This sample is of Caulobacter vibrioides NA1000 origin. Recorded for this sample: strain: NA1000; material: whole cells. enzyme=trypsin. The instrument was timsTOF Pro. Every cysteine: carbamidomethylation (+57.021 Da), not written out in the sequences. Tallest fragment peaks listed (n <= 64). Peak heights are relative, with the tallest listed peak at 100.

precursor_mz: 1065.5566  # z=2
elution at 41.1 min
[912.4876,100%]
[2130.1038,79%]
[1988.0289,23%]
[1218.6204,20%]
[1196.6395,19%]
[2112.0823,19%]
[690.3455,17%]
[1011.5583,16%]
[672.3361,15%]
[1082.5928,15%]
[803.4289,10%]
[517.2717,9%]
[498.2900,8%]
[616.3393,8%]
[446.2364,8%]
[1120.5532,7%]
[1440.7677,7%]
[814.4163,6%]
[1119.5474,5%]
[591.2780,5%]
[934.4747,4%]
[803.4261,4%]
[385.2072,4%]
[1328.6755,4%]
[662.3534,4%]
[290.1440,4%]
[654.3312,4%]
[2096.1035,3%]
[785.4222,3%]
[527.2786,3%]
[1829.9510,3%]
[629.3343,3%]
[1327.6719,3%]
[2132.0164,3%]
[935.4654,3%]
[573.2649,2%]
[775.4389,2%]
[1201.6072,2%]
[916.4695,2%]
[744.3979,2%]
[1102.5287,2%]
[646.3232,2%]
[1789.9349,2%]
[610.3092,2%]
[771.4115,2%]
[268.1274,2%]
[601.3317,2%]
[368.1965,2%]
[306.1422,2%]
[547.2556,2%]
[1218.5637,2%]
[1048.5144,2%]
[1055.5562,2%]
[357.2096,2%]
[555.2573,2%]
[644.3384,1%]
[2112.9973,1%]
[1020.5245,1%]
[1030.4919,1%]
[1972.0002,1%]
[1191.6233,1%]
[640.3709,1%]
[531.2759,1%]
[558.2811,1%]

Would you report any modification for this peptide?
The answer is no.

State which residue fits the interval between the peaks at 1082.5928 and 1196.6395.
The match is asparagine (N): gap 114.0467, residue mass 114.0429.

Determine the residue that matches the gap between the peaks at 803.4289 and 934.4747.
The residue mass of methionine (M) is 131.0405, which matches the gap of 131.0458.

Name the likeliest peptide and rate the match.
1) AAYPSTVLMNAVPAQVAGVDR, confident, 99%

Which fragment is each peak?
290.1440  y2
306.1422  b3
385.2072  int PSTV
446.2364  y4
498.2900  int PSTVL
517.2717  y5
573.2649  b6-H2O
591.2780  b6
616.3393  y6
629.3343  int PSTVLM
662.3534  a7
672.3361  b7-H2O
690.3455  b7
744.3979  y7
775.4389  a8
785.4222  b8-H2O
803.4289  b8
912.4876  y9
916.4695  b9-H2O
934.4747  b9
1011.5583  y10
1020.5245  a10
1030.4919  b10-H2O
1048.5144  b10
1082.5928  y11
1102.5287  b11-NH3
1119.5474  b11
1196.6395  y12
1218.6204  b12
1327.6719  y13
1440.7677  y14
1988.0289  y19
2130.1038  parent

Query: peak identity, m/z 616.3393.
The peak at m/z 616.3393 is the ion y6, which here means the last 6 residues (VAGVDR), charge 1+.

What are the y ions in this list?
y2, y4, y5, y6, y7, y9, y10, y11, y12, y13, y14 and y19.

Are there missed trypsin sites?
Missed cleavages: none.